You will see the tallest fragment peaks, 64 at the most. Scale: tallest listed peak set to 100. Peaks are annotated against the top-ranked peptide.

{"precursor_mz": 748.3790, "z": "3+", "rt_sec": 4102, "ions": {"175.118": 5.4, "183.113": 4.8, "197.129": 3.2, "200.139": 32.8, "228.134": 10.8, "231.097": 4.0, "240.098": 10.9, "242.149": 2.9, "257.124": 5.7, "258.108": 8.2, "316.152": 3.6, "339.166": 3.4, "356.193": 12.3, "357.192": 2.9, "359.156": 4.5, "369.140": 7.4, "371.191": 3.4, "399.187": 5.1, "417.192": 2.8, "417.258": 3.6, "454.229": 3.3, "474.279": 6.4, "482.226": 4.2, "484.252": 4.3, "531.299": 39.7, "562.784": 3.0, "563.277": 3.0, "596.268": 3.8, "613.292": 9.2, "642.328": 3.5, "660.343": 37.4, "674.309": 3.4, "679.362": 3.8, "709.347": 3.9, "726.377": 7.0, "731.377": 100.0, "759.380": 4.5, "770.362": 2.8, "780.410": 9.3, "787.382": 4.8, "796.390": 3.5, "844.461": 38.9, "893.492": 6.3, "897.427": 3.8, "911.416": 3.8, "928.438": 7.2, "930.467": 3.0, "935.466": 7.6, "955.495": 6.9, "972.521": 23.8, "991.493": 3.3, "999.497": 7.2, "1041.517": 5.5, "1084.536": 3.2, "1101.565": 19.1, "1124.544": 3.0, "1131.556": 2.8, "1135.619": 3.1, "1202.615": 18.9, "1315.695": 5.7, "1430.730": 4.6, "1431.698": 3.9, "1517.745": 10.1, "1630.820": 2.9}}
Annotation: y1 at 175.118; a2 at 200.139; b2 at 228.134; int(TE) at 231.097; int(QE-H2O) at 240.098; int(LQ) at 242.149; int(QQ) at 257.124; int(QE) at 258.108; int(ISD) at 316.152; b3-NH3 at 339.166; b3 at 356.193; y6-H2O++ at 357.192; int(TEQ) at 359.156; int(QEI) at 371.191; y2 at 417.258; y3 at 474.279; b4 at 484.252; y4 at 531.299; b5-NH3 at 596.268; b5 at 613.292; y5-H2O at 642.328; y5 at 660.343; b6-NH3 at 709.347; b6 at 726.377; y6 at 731.377; y13++ at 759.380; b7-NH3 at 796.390; y7 at 844.461; b8-NH3 at 911.416; b8 at 928.438; y16-H2O++ at 935.466; y8-NH3 at 955.495; y8 at 972.521; y17-H2O++ at 999.497; b9 at 1041.517; y9-NH3 at 1084.536; y9 at 1101.565; b10-H2O at 1124.544; y10 at 1202.615; y11 at 1315.695; y12 at 1430.730; y13 at 1517.745; y14 at 1630.820
Hits:
1. NLQQEISDLTEQIAEGGK[+114.0429]R [99%]
Modified residues: a diglycine remnant of ubiquitin on K18
Calculated monoisotopic mass: 2242.1190 Da
Precursor mass error: -1.7 ppm
Matched intensity: 85%
Observed mass: 2242.115 Da

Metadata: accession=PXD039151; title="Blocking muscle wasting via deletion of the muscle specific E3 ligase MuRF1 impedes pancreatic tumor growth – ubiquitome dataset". Source organism: Mus musculus. Tibialis anterior muscles pooled per group (3-6 mice), proteins extracted and trypsin digested, diGly (K-ε-GG) peptides enriched with the PTMScan Ubiquitin Remnant Motif kit, LC-MS/MS on Orbitrap Fusion Lumos. Conditions of this sample: material: tibialis anterior muscle (pooled); extract: diGly (K-ε-GG) ubiquitin remnant peptide enrichment. enzyme=trypsin. Fragmentation: HCD; instrument: Orbitrap Fusion Lumos.